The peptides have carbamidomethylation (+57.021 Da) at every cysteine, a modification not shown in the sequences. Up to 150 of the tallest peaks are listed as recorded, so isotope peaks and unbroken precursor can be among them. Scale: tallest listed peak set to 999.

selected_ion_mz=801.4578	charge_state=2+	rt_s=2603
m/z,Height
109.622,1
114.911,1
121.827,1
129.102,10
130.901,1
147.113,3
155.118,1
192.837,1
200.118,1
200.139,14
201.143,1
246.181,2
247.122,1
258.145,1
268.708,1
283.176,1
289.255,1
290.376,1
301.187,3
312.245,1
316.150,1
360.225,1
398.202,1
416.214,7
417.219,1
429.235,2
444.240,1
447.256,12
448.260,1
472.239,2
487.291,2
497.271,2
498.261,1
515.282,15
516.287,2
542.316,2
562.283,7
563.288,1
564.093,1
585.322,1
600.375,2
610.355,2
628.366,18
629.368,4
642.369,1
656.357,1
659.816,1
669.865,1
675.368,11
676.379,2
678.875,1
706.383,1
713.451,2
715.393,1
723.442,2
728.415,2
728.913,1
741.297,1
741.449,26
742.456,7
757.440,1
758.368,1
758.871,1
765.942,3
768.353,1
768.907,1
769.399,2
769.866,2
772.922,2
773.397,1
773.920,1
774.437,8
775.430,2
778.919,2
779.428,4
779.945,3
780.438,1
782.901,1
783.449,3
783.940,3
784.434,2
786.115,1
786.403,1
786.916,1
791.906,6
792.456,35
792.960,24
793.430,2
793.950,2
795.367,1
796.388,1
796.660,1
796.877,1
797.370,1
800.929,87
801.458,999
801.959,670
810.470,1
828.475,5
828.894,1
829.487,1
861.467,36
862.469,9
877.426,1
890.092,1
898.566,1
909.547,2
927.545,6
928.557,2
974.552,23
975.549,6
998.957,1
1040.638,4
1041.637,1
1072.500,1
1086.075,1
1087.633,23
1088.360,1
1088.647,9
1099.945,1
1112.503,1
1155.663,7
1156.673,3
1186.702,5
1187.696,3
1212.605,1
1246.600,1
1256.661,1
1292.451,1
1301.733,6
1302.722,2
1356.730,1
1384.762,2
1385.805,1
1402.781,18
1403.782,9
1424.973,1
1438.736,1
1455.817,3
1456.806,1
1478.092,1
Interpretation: AKTDVLISVLDSNVK [firm]
Modifications: none
Molecular formula: C70H124N18O24
Precursor mass error: -1.6 ppm
Matched intensity: 92%
Backbone bonds with an ion: 14 of 14
Neutral mass: 1600.901 Da
Order not fixed by the main ion series: none
Fragment assignments: y(1) (147.113) | y(2) (246.181) | y(3) (360.225) | y(4) (447.256) | y(5) (562.283) | y(6) (675.368) | y(7) (774.437) | y(8) (861.467) | y(9) (974.552) | y(10) (1087.633) | y(11) (1186.702) | y(12) (1301.733) | y(13) (1402.781) | y(14)++ (765.942) | b(2) (200.139) | b(3) (301.187) | b(4) (416.214) | b(5) (515.282) | b(6) (628.366) | b(7) (741.449) | b(8) (828.475) | b(9) (927.545) | b(10) (1040.638) | b(11) (1155.663) | b(13) (1356.730) | b(13)++ (678.875) | b(14) (1455.817) | y(1)-H2O (129.102) | y(12)-H2O++ (642.369) | y(13)-H2O (1384.762) | b(3)-H2O (283.176) | b(4)-H2O (398.202) | b(5)-H2O (497.271) | b(5)-NH3 (498.261) | b(6)-H2O (610.355) | b(7)-H2O (723.442) | b(8)-H2O (810.470) | b(9)-H2O (909.547) | b(13)-H2O++ (669.865) | a(5) (487.291) | a(6) (600.375) | a(7) (713.451) | prec-H2O++ (792.456) | prec++ (801.458) | TDV internal (316.150) | TDVL internal (429.235) | b(2) iso1 (201.143) | b(4) iso1 (417.219) | y(4) iso1 (448.260) | b(5) iso1 (516.287) | y(5) iso1 (563.288) | b(6) iso1 (629.368) | b(7) iso1 (742.456) | prec-H2O++ iso1 (792.960) | prec++ iso1 (801.959) | y(8) iso1 (862.469) | b(9) iso1 (928.557) | y(9) iso1 (975.549) | b(10) iso1 (1041.637) | b(11) iso1 (1156.673) | y(11) iso1 (1187.696) | y(13) iso1 (1403.782)

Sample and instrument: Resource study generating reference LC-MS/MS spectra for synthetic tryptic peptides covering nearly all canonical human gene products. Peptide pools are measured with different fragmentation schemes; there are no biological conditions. Fragmentation technique: HCD. The peptides are synthetic standards.